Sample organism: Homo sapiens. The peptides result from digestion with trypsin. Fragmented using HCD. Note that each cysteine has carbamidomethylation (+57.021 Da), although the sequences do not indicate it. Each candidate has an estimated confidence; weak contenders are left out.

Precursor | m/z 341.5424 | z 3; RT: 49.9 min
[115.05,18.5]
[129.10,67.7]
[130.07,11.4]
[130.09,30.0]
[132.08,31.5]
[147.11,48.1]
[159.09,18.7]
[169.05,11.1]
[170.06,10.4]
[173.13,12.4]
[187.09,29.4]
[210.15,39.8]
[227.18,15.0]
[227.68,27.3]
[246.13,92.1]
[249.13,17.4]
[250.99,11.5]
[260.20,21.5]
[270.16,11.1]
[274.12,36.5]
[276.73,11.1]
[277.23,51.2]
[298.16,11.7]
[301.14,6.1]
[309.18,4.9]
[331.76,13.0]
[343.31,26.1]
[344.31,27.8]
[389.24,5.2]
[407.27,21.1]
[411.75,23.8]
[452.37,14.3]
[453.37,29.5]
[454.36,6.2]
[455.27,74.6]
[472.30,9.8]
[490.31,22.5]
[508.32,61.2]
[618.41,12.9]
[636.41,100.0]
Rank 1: ISWKTFLK
Estimated probability: 99%
Competing matches: n/a
Elemental formula: C51H79N11O11; Monoisotopic mass: 1021.5961 Da; Error: +9.1 ppm; Species: Homo sapiens; Observed mass: 1021.605 Da; Stretches of unproven order: none
Matched peaks: y5 = 636.41; internal SW-CO = 246.13; y7²⁺ = 455.27; y1-H2O = 129.10; y4 = 508.32; y1 = 147.11; internal SW = 274.12; y1-NH3 = 130.09; y6²⁺ = 411.75; y4-H2O = 490.31; y2 = 260.20; y3 = 407.27; imm. W = 159.09; internal TF = 249.13; y5-H2O = 618.41; a2 = 173.13